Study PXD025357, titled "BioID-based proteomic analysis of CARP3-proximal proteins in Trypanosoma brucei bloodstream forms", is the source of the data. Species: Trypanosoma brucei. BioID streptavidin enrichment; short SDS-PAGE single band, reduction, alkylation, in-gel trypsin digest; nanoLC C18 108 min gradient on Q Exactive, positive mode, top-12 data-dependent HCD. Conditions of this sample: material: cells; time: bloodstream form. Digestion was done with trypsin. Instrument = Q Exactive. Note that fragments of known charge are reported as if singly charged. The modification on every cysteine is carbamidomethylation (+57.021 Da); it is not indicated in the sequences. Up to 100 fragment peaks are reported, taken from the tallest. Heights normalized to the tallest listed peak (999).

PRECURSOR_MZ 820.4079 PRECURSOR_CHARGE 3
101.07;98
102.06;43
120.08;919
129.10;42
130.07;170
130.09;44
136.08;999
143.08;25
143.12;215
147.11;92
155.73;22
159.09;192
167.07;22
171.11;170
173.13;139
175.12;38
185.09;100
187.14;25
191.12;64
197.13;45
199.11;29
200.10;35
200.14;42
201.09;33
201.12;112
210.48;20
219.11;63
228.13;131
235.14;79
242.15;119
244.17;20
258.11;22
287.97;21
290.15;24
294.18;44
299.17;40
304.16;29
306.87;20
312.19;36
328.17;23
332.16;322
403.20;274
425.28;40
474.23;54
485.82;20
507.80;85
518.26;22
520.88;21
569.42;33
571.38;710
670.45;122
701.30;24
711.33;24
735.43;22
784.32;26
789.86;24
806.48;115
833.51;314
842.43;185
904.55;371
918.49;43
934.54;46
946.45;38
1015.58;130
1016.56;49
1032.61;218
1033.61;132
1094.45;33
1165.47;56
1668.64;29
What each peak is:
m/z 147.11: y1 +K
m/z 187.14: y3++ +LL
m/z 571.38: y5 +PT
m/z 670.45: y6 +V
m/z 833.51: y7 +Y
m/z 904.55: y8 +A
m/z 1032.61: y9 +Q
m/z 701.30: b6
m/z 1094.45: b9 +TYE
m/z 1165.47: b10 +A
m/z 129.10: y1-H2O
m/z 130.09: y1-NH3
m/z 1015.58: y9-NH3
m/z 507.80: y9-H2O++
m/z 784.32: b7-H2O
m/z 143.08: int AA
m/z 171.11: int PT-CO
m/z 197.13: int VP
m/z 199.11: int PT
m/z 200.10: int QA
m/z 200.14: int VQ-CO
m/z 201.09: int AE
m/z 228.13: int VQ
m/z 294.18: int PTL-H2O
m/z 299.17: int VQA
m/z 312.19: int PTL
m/z 425.28: int PTLL
m/z 101.07: imm Q
m/z 102.06: imm E
m/z 136.08: imm Y
m/z 159.09: imm W
Best candidate: WENAAETYEAYVQAYVPTLLK (confidence 99%)
Mods: none | Molecular formula: C115H167N25O35 | Calculated monoisotopic mass: 2458.2056 Da | Error: -1.5 ppm | Matched intensity: 54% | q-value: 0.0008 | Species: Trypanosoma brucei | Neutral mass: 2458.202 Da | Residues the ladder does not order: W1-E6, T7-E9, Y11-V12, P17-T18